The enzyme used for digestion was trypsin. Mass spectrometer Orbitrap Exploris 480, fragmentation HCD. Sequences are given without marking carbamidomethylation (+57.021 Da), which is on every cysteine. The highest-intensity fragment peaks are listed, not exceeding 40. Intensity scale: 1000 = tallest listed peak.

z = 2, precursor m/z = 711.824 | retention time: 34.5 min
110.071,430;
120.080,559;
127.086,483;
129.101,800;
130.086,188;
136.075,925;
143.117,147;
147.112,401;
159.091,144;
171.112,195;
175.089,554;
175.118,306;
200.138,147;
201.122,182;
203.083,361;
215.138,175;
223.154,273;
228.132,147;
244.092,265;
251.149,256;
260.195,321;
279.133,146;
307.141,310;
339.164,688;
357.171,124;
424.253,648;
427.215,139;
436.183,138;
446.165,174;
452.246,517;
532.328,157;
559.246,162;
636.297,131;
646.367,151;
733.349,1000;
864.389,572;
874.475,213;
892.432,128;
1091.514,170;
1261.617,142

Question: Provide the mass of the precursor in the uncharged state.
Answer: Mass (neutral) 1421.633 Da, computed as (m/z − 1.00728) × 2.

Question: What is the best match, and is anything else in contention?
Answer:
* AMENIMPSLECK (99%)

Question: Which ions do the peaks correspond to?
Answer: 147.112 -> y1+ +K, 307.141 -> y2+ +C, 436.183 -> y3+ +E, 636.297 -> y5+ +SL, 733.349 -> y6+ +P, 864.389 -> y7+ +M, 1091.514 -> y9+ +NI, 203.083 -> b2+ +AM, 446.165 -> b4+ +EN, 559.246 -> b5+ +I, 129.101 -> y1-H2O+, 130.086 -> y1-NH3+, 175.089 -> a2+, 339.164 -> internal-ENI-H2O, 357.171 -> internal-ENI, 427.215 -> internal-PSLE

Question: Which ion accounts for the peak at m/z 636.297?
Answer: The peak at m/z 636.297 is y5+: the last 5 residues (SLECK), charge 1+.

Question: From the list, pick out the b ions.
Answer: b2, b4 and b5.